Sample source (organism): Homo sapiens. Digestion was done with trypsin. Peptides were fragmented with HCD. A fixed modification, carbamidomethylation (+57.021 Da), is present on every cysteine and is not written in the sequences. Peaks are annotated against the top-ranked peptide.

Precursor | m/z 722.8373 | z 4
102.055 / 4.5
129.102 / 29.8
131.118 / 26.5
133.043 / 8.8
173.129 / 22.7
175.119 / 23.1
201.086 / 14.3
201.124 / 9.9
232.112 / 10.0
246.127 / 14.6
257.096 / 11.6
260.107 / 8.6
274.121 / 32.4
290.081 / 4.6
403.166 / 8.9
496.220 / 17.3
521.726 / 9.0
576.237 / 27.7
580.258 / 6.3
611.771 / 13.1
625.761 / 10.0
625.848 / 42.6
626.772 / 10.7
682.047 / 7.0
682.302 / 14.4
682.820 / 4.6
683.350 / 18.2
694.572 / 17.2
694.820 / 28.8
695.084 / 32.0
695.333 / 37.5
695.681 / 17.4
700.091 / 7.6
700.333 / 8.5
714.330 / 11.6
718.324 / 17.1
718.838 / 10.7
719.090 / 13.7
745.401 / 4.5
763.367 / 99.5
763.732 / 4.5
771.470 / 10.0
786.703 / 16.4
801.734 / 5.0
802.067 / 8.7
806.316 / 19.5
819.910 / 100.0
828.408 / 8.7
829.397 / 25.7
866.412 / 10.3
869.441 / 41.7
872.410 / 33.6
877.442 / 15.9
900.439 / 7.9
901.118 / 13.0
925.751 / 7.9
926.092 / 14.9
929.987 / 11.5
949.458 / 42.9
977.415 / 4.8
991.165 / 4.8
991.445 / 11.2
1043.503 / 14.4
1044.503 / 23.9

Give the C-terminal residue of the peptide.
Arginine, symbol R.

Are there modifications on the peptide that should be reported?
No reportable modification.

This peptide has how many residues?
Number of residues: 23.

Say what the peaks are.
y_1+ +R = 175.119; y_6+ = 745.401; y_11++ = 683.350; y_12++ +C = 763.367; y_13++ +I = 819.910; y_14++ +V = 869.441; y_15++ +C = 949.458; y_19+++ = 786.703; y_20+++ +K = 829.397; y_21+++ +E = 872.410; y_22+++ +C = 925.751; y_22++++ = 694.572; b_2+ +LC = 274.121; b_3+ +E = 403.166; b_6+ +KCD = 806.316; b_8+ +GK = 991.445; b_8++ = 496.220; b_9++ +C = 576.237; a_2+ = 246.127; int(CV-CO) = 232.112; int(CV) = 260.107; int(CE) = 290.081; imm(E) = 102.055; imm(C(cam)) = 133.043; y_22++++ iso1 = 694.820; y_22+++ iso1 = 926.092

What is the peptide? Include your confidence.
LCEKCDGKCVICDSYVRPCTLVR
Estimated confidence: firm, 99%